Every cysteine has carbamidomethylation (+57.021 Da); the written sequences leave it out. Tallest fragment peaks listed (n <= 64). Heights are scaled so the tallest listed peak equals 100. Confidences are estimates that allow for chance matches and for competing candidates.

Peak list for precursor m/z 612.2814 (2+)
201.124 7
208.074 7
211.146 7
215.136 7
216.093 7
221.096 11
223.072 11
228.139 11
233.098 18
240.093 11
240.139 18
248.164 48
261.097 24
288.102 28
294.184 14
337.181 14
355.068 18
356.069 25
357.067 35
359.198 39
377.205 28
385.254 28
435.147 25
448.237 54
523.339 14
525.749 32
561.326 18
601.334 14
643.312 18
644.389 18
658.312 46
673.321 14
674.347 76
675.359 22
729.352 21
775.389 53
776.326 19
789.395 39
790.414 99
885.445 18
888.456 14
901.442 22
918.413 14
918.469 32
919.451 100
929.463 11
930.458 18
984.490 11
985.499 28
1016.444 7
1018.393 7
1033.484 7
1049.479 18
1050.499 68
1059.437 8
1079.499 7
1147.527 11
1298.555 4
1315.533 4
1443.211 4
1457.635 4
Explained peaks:
248.16,y2
288.10,b3-H2O
359.20,y3-H2O
377.21,y3
435.15,b4
448.24,y4
561.33,y5
675.36,y6
776.33,b7
789.40,y7
901.44,y8-NH3
918.47,y8
1049.48,y9
1059.44,b10-H2O
Suggested sequence: SSMENNLAETK
How sure: 0.99
Chemical formula: C48H82N14O21S
Intensity explained: 28%
Cleavages seen: 8 of 10
Measured neutral mass: 1222.548 Da
Order not shown by the fragments: T10-K11

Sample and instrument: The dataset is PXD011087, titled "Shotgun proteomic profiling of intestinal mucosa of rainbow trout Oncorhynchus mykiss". The sample material stems from Oncorhynchus mykiss. Recorded for this sample: material: posterior intestinal mucosa; treatment: mock exposure (sterile tryptic soya broth); time: 3 days post exposure; extract: FASP tryptic digest. Proteolytic enzyme: trypsin. Instrument for these spectra: TripleTOF 5600.